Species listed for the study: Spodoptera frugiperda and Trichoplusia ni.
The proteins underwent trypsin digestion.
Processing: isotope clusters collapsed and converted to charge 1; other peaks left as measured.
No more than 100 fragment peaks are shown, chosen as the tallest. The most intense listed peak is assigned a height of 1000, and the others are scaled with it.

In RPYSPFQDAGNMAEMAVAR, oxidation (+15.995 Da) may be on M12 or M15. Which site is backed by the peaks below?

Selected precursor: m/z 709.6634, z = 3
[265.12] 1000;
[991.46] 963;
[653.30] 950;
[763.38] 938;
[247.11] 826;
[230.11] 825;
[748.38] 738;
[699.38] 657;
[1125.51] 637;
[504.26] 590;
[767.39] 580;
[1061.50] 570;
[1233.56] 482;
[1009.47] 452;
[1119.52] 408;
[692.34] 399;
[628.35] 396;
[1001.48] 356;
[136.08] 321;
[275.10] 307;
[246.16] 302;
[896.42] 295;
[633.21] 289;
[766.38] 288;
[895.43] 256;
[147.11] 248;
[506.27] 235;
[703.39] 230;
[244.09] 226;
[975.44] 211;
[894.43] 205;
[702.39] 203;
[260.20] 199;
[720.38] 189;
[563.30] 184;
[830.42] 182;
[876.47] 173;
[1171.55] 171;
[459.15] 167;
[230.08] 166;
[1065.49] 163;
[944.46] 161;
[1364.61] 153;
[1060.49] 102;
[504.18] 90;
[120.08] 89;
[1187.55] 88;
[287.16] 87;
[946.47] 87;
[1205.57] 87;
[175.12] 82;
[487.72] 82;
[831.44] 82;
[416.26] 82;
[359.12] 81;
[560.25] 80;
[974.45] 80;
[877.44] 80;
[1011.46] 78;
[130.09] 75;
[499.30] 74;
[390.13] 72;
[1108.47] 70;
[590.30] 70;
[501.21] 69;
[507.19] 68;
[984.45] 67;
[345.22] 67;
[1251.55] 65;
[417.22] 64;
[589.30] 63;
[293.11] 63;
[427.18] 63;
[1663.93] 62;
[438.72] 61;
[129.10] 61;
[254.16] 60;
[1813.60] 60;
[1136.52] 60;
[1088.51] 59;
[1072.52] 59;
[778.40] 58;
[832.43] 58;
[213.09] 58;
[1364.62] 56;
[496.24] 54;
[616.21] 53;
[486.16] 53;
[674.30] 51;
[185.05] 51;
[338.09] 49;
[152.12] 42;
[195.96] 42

The site is M15: RPYSPFQDAGNMAEM[+15.9949]AVAR. Ion evidence (y5 at 563.30, y6 at 692.34 and y7 at 763.38) fits M15, not M12.

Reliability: 0.99
Labelled peaks: y1 +R 175.12 | y2 +A 246.16 | y3 +V 345.22 | y4 +A 416.26 | y5 +M[+15.9949] 563.30 | y6 +E 692.34 | y7 +A 763.38 | y8 +M 894.43 | y10 +GN 1065.49 | y11 +A 1136.52 | y12 +D 1251.55 | b2 +RP 254.16 | b3 +Y 417.22 | b4 +S 504.26 | b6 +PF 748.38 | b7^2+ +Q 438.72 | b8 +D 991.46 | b8^2+ 496.24 | b10 +AG 1119.52 | b11 +N 1233.56 | b12 +M 1364.61 | y5-CH4SO 499.30 | y7-CH4SO 699.38 | y8-CH4SO 830.42 | y9-CH4SO 944.46 | y10-CH4SO 1001.48 | y11-CH4SO 1072.52 | y11-NH3^2+ 560.25 | y12-CH4SO 1187.55 | b8-NH3 974.45 | b8-NH3^2+ 487.72 | b12-NH3^2+ 674.30 | a6 720.38 | a11 1205.57 | int DAG 244.09 | imm. F 120.08 | imm. Y 136.08